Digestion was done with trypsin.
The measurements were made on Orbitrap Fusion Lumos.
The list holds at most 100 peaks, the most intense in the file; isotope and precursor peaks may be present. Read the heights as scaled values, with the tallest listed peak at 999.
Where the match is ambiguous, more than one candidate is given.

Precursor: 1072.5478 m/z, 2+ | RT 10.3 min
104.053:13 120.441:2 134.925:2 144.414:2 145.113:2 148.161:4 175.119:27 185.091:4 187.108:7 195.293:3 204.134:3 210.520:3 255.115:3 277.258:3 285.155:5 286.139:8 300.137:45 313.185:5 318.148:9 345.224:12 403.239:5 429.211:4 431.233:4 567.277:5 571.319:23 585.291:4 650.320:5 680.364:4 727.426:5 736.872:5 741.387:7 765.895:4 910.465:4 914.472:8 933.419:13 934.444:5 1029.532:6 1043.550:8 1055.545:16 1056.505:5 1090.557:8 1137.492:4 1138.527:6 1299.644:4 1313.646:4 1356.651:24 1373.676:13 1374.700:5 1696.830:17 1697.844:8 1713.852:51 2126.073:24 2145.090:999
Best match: VSMLPSGVGPEYAERPEVAR [90%]
Monoisotopic mass: 2143.0732 Da | Precursor error: +3.7 ppm | Matched intensity: 19% | Cleavages seen: 10 of 19 | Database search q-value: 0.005
Assigned peaks:
175.119  y1
345.224  y3
571.319  y5
727.426  y6
1090.557  y9
1373.676  y12
736.872  y13 2+
1713.852  y16
187.108  b2
318.148  b3
431.233  b4
910.465  y8-NH3
650.320  y11-NH3 2+
1356.651  y12-NH3
1696.830  y16-NH3
300.137  b3-H2O
403.239  a4
104.053  imm M
1697.844  y16-NH3 M+1